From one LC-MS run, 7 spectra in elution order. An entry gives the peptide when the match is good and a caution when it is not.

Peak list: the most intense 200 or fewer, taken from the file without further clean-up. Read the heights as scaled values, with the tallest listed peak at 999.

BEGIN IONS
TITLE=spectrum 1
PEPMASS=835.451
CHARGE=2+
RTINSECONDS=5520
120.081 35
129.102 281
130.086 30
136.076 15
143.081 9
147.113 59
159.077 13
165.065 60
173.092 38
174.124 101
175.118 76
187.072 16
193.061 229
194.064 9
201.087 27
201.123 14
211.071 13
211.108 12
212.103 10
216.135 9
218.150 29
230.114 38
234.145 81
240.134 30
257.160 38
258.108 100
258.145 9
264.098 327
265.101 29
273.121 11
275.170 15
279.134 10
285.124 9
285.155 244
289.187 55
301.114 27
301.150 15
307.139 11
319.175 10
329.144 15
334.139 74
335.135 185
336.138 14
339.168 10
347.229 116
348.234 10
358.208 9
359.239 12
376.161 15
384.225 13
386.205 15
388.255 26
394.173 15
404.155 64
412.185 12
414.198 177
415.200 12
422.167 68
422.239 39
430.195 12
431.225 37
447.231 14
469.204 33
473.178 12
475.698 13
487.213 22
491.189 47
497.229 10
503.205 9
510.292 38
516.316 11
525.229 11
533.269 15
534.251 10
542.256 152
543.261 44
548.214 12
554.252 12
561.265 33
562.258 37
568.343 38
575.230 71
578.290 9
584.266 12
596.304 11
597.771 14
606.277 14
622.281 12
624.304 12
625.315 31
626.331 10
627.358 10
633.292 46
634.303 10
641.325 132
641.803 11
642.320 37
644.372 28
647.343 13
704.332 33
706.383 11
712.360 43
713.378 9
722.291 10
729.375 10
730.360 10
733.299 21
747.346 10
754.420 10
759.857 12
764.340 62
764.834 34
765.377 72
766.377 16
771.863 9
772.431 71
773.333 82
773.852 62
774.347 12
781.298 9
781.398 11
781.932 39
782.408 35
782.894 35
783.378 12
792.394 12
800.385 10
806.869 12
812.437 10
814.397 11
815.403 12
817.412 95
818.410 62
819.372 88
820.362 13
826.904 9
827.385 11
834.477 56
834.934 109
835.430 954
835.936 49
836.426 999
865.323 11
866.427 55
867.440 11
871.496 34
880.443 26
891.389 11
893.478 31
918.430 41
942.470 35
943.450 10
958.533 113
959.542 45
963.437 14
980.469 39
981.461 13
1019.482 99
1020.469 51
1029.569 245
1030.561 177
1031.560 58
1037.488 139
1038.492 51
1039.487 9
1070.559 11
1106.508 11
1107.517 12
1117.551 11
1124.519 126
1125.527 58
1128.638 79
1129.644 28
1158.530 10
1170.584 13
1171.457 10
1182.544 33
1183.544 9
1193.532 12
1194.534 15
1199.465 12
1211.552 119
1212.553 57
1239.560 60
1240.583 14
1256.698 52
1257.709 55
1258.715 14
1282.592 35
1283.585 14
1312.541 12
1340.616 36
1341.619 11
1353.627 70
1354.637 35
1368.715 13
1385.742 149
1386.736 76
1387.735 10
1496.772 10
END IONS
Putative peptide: [Carbamidomethyl]-VQEQVASVQQQVAAK [0.75]
Assignments:
- a1, 129.102
- y1-NH3, 130.086
- y1, 147.113
- y2-NH3, 201.123
- y2, 218.150
- VAS-H2O internal, 240.134
- a2, 257.160
- VAS internal, 258.145
- b2, 285.155
- y3, 289.187
- a3, 386.205
- y4, 388.255
- b3, 414.198
- b3 iso1, 415.200
- y5, 516.316
- b4-NH3, 525.229
- b4, 542.256
- b4 iso1, 543.261
- b5-NH3, 624.304
- b5, 641.325
- b5 iso1, 642.320
- y6, 644.372
- b6, 712.360
- y7, 772.431
- y8, 871.496
- y9, 958.533
- y9 iso1, 959.542
- y10, 1029.569
- y10 iso1, 1030.561
- y10 iso2, 1031.560
- y11, 1128.638
- y11 iso1, 1129.644
- y12, 1256.698
- y12 iso1, 1257.709
- y12 iso2, 1258.715
- y13-NH3, 1368.715
- y13, 1385.742
- y13 iso1, 1386.736
- y13 iso2, 1387.735
- y14-NH3, 1496.772

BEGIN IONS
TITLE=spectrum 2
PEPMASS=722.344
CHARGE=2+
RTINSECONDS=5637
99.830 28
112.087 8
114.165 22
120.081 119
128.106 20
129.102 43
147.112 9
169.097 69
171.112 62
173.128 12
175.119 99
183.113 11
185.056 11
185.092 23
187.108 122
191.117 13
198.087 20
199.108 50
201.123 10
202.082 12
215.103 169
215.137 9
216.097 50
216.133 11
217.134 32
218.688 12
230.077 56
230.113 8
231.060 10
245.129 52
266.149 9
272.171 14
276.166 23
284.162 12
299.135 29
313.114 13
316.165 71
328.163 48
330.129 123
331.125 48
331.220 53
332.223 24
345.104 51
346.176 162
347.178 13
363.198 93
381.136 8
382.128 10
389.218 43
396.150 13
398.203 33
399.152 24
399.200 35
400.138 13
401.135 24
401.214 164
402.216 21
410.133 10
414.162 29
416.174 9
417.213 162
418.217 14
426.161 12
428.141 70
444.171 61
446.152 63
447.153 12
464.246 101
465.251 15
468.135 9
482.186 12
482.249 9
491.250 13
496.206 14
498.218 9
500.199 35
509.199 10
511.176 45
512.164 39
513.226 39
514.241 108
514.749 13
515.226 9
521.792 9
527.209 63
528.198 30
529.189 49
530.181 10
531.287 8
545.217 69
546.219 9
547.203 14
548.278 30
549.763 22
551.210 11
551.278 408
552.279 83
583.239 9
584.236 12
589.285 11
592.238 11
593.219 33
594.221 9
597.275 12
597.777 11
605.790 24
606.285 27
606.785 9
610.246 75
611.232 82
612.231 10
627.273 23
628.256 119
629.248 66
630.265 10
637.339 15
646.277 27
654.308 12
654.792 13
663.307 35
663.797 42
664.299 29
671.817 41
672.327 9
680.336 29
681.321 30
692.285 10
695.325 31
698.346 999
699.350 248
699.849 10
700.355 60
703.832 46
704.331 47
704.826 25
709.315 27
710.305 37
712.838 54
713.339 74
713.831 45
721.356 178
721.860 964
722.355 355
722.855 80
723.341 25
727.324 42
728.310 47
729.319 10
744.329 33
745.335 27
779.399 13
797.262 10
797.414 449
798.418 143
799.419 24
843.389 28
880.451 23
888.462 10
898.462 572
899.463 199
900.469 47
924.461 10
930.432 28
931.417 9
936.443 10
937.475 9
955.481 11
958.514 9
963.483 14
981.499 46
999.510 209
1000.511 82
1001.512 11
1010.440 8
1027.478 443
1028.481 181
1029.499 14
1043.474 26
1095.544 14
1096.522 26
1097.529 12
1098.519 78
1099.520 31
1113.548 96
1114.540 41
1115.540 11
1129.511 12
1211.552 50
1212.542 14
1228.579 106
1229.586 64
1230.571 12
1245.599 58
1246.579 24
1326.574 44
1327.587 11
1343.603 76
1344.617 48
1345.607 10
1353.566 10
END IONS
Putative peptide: VDDNTTVFSTSTR isolated at M+1 [0.99]
Assignments:
- immonium R-NH3, 112.087
- immonium F, 120.081
- TV-CO internal, 173.128
- y1, 175.119
- TV-H2O internal, 183.113
- a2, 187.108
- NT-H2O internal, 198.087
- TV internal, 201.123
- DN-CO internal, 202.082
- b2, 215.103
- NT internal, 216.097
- DN internal, 230.077
- DD internal, 231.060
- y2, 276.166
- DNT-H2O internal, 313.114
- b3, 330.129
- DNT internal, 331.125
- DDN internal, 345.104
- y3-NH3, 346.176
- y3-NH3 iso1, 347.178
- y3, 363.198
- a4, 416.174
- b4-H2O, 426.161
- b4, 444.171
- DDNT internal, 446.152
- DDNT internal iso1, 447.153
- y4, 464.246
- y4 iso1, 465.251
- y9-H2O²⁺, 491.250
- b5-H2O, 527.209
- b5-NH3, 528.198
- b5, 545.217
- b5 iso1, 546.219
- y10-H2O²⁺, 548.278
- y5, 551.278
- y5 iso1, 552.279
- y11-H2O²⁺, 605.790
- y11-NH3²⁺, 606.285
- y11-NH3²⁺ iso1, 606.785
- b6-H2O, 628.256
- b6-H2O iso1, 629.248
- y12-H2O²⁺, 663.307
- y12-NH3²⁺, 663.797
- y12-NH3²⁺ iso1, 664.299
- y6-H2O, 680.336
- y6-NH3, 681.321
- y6, 698.346
- y6 iso1, 699.350
- y6 iso2, 700.355
- prec-H2O²⁺, 712.838
- prec-H2O²⁺ iso1, 713.339
- prec-H2O²⁺ iso2, 713.831
- b7-H2O, 727.324
- b7-NH3, 728.310
- b7-NH3 iso1, 729.319
- y7-H2O, 779.399
- y7, 797.414
- y7 iso1, 798.418
- y7 iso2, 799.419
- y8-H2O, 880.451
- y8, 898.462
- y8 iso1, 899.463
- y8 iso2, 900.469
- y9-H2O, 981.499
- y9, 999.510
- y9 iso1, 1000.511
- y9 iso2, 1001.512
- y10-H2O, 1095.544
- y10-NH3, 1096.522
- y10-NH3 iso1, 1097.529
- y10, 1113.548
- y10 iso1, 1114.540
- y10 iso2, 1115.540
- y11-NH3, 1211.552
- y11-NH3 iso1, 1212.542
- y11, 1228.579
- y11 iso1, 1229.586
- y11 iso2, 1230.571
- y12-NH3, 1326.574
- y12-NH3 iso1, 1327.587
- y12, 1343.603
- y12 iso1, 1344.617
- y12 iso2, 1345.607

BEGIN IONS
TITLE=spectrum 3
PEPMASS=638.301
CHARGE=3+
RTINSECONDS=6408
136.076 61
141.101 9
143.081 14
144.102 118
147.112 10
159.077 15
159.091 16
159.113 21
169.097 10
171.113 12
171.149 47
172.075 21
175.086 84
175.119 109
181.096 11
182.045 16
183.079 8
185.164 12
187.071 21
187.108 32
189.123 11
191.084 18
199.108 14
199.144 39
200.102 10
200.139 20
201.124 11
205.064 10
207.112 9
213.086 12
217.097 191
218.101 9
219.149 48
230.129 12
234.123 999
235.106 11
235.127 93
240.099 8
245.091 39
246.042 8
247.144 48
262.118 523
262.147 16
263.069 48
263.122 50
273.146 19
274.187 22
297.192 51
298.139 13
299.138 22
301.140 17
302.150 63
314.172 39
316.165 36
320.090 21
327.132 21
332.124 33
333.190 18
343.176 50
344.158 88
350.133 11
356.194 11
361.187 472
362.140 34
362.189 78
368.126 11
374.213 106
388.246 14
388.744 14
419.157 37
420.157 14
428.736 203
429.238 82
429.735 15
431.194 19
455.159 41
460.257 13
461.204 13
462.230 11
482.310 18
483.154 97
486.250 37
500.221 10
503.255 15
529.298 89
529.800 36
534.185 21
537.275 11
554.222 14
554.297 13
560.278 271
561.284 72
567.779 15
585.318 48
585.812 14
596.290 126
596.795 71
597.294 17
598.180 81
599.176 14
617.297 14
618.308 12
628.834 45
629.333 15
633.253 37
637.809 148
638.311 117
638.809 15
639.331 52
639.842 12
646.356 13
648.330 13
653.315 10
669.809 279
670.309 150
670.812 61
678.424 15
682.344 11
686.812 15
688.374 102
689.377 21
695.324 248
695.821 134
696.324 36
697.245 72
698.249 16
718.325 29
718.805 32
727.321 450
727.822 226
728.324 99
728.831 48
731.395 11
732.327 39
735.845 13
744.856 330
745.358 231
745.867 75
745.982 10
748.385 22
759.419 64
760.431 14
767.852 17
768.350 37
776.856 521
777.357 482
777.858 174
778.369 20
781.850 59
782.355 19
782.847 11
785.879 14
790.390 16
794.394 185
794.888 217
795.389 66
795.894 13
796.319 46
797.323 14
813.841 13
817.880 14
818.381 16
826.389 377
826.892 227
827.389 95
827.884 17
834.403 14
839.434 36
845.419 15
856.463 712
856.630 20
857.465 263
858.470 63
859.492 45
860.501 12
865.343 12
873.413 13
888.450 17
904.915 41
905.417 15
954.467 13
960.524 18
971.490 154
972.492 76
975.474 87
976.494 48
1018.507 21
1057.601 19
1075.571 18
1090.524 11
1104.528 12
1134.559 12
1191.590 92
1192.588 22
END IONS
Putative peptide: NFVVDM[Oxidation]GYDPAKGE[Methyl]GQR [0.45]
Assignments:
- immonium Y, 136.076
- PA-CO internal, 141.101
- PA internal, 169.097
- VV-CO internal, 171.149
- y1, 175.119
- VV internal, 199.144
- AK internal, 200.139
- M[Oxidation]G internal, 205.064
- DP internal, 213.086
- FV-CO internal, 219.149
- a2, 234.123
- a2 iso1, 235.127
- b2-NH3, 245.091
- FV internal, 247.144
- b2, 262.118
- DM[Oxidation] internal, 263.069
- b2 iso1, 263.122
- PAK internal, 297.192
- VVD internal, 314.172
- DM[Oxidation]G internal, 320.090
- a3, 333.190
- b3-H2O, 343.176
- b3-NH3, 344.158
- b3, 361.187
- VDM[Oxidation] internal, 362.140
- b3 iso1, 362.189
- M[Oxidation]GY internal, 368.126
- VDM[Oxidation]G internal, 419.157
- VDM[Oxidation]G internal iso1, 420.157
- y8²⁺, 428.736
- y8²⁺ iso1, 429.238
- y8²⁺ iso2, 429.735
- b4, 460.257
- VVDM[Oxidation] internal, 461.204
- DM[Oxidation]GY internal, 483.154
- y9²⁺, 486.250
- y4, 503.255
- PAKGE[Methyl]G internal, 554.297
- y5, 560.278
- y5 iso1, 561.284
- y10²⁺, 567.779
- y11²⁺, 596.290
- y11²⁺ iso1, 596.795
- y11²⁺ iso2, 597.294
- y12-CH4SO²⁺, 637.809
- y12-CH4SO²⁺ iso1, 638.311
- y12-CH4SO²⁺ iso2, 638.809
- y12²⁺, 669.809
- y12²⁺ iso1, 670.309
- y12²⁺ iso2, 670.812
- y6, 688.374
- y6 iso1, 689.377
- y13-CH4SO²⁺, 695.324
- y13-CH4SO²⁺ iso1, 695.821
- y13-CH4SO²⁺ iso2, 696.324
- y13-NH3²⁺, 718.805
- y13²⁺, 727.321
- y13²⁺ iso1, 727.822
- y13²⁺ iso2, 728.324
- y13²⁺ iso3, 728.831
- y14-CH4SO²⁺, 744.856
- y14-CH4SO²⁺ iso1, 745.358
- y14-CH4SO²⁺ iso2, 745.867
- y14-H2O²⁺, 767.852
- b14-H2O²⁺, 768.350
- y14²⁺, 776.856
- y14²⁺ iso1, 777.357
- y14²⁺ iso2, 777.858
- y14²⁺ iso3, 778.369
- y15-CH4SO²⁺, 794.394
- y15-CH4SO²⁺ iso1, 794.888
- y15-CH4SO²⁺ iso2, 795.389
- y15-CH4SO²⁺ iso3, 795.894
- y15-NH3²⁺, 817.880
- y15-NH3²⁺ iso1, 818.381
- y15²⁺, 826.389
- y15²⁺ iso1, 826.892
- y15²⁺ iso2, 827.389
- y15²⁺ iso3, 827.884
- y8-NH3, 839.434
- y8, 856.463
- y8 iso1, 857.465
- y8 iso2, 858.470
- y9-NH3, 954.467
- y9, 971.490
- y9 iso1, 972.492
- y10, 1134.559

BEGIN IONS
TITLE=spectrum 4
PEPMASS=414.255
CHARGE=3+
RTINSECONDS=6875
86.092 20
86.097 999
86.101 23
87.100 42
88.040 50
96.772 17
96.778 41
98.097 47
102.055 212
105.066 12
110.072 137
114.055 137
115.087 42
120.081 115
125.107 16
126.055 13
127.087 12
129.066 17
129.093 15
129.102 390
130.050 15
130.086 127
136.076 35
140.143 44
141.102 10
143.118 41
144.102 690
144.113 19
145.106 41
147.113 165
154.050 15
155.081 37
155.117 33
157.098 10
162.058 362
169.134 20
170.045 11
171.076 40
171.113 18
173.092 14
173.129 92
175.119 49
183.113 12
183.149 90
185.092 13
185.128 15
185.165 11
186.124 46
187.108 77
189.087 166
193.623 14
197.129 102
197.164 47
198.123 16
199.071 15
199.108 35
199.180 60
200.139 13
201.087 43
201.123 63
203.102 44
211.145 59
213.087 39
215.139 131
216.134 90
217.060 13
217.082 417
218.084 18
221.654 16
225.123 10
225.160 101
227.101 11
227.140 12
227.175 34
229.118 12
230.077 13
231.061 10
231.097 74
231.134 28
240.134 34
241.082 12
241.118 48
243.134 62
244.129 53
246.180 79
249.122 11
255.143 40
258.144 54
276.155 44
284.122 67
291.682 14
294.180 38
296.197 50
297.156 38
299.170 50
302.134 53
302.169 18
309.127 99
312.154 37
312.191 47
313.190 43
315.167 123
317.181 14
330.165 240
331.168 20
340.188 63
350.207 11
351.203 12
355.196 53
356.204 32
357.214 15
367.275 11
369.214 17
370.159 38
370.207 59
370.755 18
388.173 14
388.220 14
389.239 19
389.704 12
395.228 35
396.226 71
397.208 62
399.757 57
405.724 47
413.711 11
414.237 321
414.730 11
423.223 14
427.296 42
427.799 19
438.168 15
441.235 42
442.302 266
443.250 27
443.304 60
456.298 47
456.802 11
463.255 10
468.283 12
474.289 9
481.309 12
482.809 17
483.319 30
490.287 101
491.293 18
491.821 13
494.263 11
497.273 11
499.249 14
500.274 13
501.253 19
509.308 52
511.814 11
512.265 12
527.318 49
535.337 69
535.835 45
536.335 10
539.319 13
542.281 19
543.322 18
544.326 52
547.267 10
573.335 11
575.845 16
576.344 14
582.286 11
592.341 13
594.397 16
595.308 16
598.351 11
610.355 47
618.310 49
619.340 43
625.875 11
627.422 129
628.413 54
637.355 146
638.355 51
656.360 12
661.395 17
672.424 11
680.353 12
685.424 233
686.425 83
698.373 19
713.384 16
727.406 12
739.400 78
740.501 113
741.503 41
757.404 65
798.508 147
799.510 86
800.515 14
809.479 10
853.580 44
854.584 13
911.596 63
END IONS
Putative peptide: LSELLGK[Carboxymethyl]PVVK [0.75]
Assignments:
- immonium L/I, 86.097
- immonium L/I iso1, 87.100
- immonium E, 102.055
- y1-H2O, 129.102
- y1-NH3, 130.086
- y1, 147.113
- y3²⁺, 173.129
- b2-H2O, 183.113
- b2, 201.123
- y4²⁺, 221.654
- y2, 246.180
- PVV internal, 296.197
- a3, 302.169
- b3-H2O, 312.154
- b3, 330.165
- b3 iso1, 331.168
- LGK[Carboxymethyl] internal, 357.214
- y7²⁺, 399.757
- y4, 442.302
- b4, 443.250
- y4 iso1, 443.304
- y8²⁺, 456.298
- y8²⁺ iso1, 456.802
- y9-H2O²⁺, 511.814
- y6, 685.424
- y6 iso1, 686.425
- y7, 798.508
- y7 iso1, 799.510
- y7 iso2, 800.515
- y8, 911.596

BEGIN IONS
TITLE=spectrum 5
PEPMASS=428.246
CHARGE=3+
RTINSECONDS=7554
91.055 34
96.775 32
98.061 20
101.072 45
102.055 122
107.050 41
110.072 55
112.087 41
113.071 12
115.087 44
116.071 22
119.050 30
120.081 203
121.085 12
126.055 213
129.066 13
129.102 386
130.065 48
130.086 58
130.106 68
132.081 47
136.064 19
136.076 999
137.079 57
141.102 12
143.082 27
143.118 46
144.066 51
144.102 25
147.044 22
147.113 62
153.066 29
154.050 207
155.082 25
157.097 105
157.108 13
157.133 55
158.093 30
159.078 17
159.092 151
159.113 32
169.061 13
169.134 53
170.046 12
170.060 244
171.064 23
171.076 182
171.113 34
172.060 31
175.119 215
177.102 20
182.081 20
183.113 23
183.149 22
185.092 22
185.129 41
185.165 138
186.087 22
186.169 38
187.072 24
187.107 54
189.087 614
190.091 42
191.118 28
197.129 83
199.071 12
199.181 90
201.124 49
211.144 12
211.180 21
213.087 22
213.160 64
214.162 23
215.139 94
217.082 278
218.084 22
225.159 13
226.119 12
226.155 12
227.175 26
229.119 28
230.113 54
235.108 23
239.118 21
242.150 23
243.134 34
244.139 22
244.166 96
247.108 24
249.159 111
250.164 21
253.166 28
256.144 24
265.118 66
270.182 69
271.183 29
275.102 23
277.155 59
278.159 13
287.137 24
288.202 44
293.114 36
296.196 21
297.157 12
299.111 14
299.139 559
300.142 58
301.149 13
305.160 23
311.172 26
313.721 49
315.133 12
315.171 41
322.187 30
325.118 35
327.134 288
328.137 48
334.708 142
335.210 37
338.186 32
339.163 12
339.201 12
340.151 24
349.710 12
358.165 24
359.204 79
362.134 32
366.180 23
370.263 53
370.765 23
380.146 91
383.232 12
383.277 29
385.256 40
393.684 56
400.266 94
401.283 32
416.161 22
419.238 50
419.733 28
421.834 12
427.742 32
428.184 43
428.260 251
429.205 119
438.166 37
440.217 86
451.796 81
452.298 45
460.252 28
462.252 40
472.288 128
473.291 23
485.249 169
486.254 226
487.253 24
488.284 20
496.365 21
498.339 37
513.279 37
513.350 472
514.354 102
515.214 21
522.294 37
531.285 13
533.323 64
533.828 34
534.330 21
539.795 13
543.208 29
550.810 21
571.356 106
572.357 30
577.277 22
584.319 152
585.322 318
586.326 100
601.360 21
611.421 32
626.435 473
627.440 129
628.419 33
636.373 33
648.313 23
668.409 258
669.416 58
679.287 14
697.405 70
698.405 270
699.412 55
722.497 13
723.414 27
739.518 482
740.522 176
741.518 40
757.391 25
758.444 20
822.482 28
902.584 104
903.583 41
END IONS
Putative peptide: SEYYLILRPK isolated at M+1 [0.99]
Assignments:
- immonium E, 102.055
- immonium R-NH3, 112.087
- y1-H2O, 129.102
- y1-NH3, 130.086
- y1-H2O iso1, 130.106
- immonium Y, 136.076
- immonium Y iso1, 137.079
- y1, 147.113
- a2, 189.087
- a2 iso1, 190.091
- b2-H2O, 199.071
- b2, 217.082
- b2 iso1, 218.084
- y2-H2O, 226.155
- y2, 244.166
- y5²⁺, 313.721
- b3-H2O, 362.134
- y6²⁺, 370.263
- y6²⁺ iso1, 370.765
- b3, 380.146
- ILR internal, 383.277
- y3, 400.266
- YYL internal, 440.217
- y7²⁺, 451.796
- y7²⁺ iso1, 452.298
- LILR internal, 496.365
- y4, 513.350
- y4 iso1, 514.354
- a4, 515.214
- y8²⁺, 533.323
- y8²⁺ iso1, 533.828
- y8²⁺ iso2, 534.330
- b4, 543.208
- y5, 626.435
- y5 iso1, 627.440
- y6-NH3, 722.497
- y6, 739.518
- y6 iso1, 740.522
- y6 iso2, 741.518
- y7, 902.584
- y7 iso1, 903.583

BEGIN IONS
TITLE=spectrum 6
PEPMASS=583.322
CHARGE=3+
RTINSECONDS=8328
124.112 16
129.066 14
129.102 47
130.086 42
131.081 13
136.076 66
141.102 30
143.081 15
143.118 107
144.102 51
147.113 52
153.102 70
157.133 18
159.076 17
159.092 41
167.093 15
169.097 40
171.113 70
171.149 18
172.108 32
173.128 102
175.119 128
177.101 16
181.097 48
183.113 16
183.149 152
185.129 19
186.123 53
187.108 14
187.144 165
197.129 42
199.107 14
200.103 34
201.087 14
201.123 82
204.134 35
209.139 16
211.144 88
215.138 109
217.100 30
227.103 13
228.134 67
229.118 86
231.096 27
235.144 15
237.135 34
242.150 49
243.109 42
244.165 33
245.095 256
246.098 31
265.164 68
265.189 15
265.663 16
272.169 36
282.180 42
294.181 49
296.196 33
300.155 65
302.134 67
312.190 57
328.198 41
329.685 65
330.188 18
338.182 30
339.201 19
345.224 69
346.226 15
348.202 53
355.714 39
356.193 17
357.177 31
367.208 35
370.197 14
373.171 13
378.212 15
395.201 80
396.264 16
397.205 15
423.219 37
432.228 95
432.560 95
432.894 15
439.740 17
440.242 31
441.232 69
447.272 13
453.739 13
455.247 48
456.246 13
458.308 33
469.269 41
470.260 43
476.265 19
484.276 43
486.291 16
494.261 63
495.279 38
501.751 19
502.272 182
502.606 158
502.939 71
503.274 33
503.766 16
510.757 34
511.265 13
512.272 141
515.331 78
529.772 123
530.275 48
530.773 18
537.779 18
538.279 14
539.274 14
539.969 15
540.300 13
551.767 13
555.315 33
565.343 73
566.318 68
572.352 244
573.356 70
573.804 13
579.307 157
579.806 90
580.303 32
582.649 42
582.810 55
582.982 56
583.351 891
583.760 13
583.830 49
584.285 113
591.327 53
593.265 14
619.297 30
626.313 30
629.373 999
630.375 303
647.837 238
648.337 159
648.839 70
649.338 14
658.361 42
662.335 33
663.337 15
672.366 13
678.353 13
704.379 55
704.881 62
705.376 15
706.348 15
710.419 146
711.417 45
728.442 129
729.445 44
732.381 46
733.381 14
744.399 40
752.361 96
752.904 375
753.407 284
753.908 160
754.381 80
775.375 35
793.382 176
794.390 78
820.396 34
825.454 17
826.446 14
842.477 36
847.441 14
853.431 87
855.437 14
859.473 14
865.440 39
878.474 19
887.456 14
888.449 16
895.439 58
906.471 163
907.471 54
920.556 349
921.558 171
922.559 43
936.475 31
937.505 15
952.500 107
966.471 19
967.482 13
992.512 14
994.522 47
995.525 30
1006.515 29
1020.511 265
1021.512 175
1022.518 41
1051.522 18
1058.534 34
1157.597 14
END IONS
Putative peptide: AGLPIHVWVDETRPR isolated at M+2 [0.99]
Assignments:
- b2, 129.066
- immonium W, 159.092
- y1, 175.119
- b3, 242.150
- y4²⁺, 265.164
- y4²⁺ iso1, 265.663
- y2, 272.169
- y5²⁺, 329.685
- y5²⁺ iso1, 330.188
- b4, 339.201
- y12³⁺, 502.272
- y12³⁺ iso1, 502.606
- y12³⁺ iso2, 502.939
- y12³⁺ iso3, 503.274
- y8²⁺, 529.772
- y8²⁺ iso1, 530.275
- y8²⁺ iso2, 530.773
- y13³⁺, 539.969
- y13³⁺ iso1, 540.300
- y9²⁺, 579.307
- y9²⁺ iso1, 579.806
- y9²⁺ iso2, 580.303
- prec³⁺, 582.649
- prec³⁺ iso1, 582.982
- y10²⁺, 647.837
- y10²⁺ iso1, 648.337
- y10²⁺ iso2, 648.839
- y10²⁺ iso3, 649.338
- y5, 658.361
- y11²⁺, 704.379
- y11²⁺ iso1, 704.881
- y11²⁺ iso2, 705.376
- y12²⁺, 752.904
- y12²⁺ iso1, 753.407
- y12²⁺ iso2, 753.908
- y7-NH3, 855.437
- y8, 1058.534
- y9, 1157.597

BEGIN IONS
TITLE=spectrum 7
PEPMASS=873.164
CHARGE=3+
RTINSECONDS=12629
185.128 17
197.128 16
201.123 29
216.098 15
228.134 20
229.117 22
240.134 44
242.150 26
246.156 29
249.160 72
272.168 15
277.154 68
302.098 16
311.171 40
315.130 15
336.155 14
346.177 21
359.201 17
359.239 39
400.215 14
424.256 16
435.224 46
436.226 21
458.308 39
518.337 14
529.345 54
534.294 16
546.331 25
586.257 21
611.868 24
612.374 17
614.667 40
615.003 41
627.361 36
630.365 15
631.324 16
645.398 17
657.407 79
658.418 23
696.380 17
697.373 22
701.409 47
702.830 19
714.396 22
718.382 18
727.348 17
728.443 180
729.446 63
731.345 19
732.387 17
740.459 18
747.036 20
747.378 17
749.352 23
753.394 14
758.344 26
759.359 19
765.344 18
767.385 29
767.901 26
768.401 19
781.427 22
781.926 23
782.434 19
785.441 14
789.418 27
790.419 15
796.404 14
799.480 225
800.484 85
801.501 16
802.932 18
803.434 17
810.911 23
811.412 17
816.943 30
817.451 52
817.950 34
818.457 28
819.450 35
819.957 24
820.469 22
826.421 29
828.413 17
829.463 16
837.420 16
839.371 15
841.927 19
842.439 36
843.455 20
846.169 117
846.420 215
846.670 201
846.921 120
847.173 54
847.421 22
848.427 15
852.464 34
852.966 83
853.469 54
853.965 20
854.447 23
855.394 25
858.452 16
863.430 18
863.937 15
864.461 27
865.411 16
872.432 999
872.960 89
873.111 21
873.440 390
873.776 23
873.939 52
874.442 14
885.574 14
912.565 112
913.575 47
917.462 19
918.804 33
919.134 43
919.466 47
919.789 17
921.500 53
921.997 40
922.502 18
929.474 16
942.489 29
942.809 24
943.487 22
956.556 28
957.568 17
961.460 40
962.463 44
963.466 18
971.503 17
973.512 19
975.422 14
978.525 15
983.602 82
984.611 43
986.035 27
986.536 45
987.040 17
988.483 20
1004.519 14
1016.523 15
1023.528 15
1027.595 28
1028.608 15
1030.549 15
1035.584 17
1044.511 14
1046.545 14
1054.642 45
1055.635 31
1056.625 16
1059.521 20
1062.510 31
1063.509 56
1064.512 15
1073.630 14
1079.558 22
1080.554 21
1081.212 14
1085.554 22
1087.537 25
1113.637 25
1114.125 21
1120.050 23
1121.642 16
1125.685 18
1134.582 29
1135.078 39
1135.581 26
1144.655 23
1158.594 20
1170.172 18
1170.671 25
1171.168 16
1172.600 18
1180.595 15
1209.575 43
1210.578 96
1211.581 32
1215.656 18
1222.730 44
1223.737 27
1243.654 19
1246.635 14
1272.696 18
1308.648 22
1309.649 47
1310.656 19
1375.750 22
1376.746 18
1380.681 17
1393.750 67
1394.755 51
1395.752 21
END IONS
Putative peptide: YLLGVVPHEIGAGSPAAALAAQAVLAR isolated at M+2 [0.99]
Assignments:
- AGS internal, 216.098
- PAA internal, 240.134
- IGA internal, 242.150
- y2, 246.156
- a2, 249.160
- b2, 277.154
- PAAA internal, 311.171
- y3, 359.239
- PAAAL internal, 424.256
- y4, 458.308
- a5, 518.337
- y5, 529.345
- b5, 546.331
- y13²⁺, 611.868
- y13²⁺ iso1, 612.374
- b6, 645.398
- y6, 657.407
- y6 iso1, 658.418
- b14²⁺, 697.373
- y7, 728.443
- y7 iso1, 729.446
- b16²⁺, 781.427
- b16²⁺ iso1, 781.926
- b16²⁺ iso2, 782.434
- y8, 799.480
- y8 iso1, 800.484
- y8 iso2, 801.501
- b17²⁺, 816.943
- b17²⁺ iso1, 817.451
- b17²⁺ iso2, 817.950
- b17²⁺ iso3, 818.457
- b18-H2O²⁺, 843.455
- b18²⁺, 852.464
- b18²⁺ iso1, 852.966
- b18²⁺ iso2, 853.469
- b18²⁺ iso3, 853.965
- y9, 912.565
- y9 iso1, 913.575
- y10, 983.602
- y10 iso1, 984.611
- y21²⁺, 986.035
- y21²⁺ iso1, 986.536
- y21²⁺ iso2, 987.040
- y22²⁺, 1035.584
- y11, 1054.642
- y11 iso1, 1055.635
- y11 iso2, 1056.625
- y24²⁺, 1113.637
- y24²⁺ iso1, 1114.125
- b10, 1121.642
- y12, 1125.685
- y25²⁺, 1170.172
- y25²⁺ iso1, 1170.671
- y25²⁺ iso2, 1171.168
- y13, 1222.730
- y13 iso1, 1223.737
- b14-H2O, 1375.750
- b14-H2O iso1, 1376.746
- b14, 1393.750
- b14 iso1, 1394.755
- b14 iso2, 1395.752

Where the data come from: Proteolysis: trypsin. MS2 spectra: HCD, acquired on Q Exactive.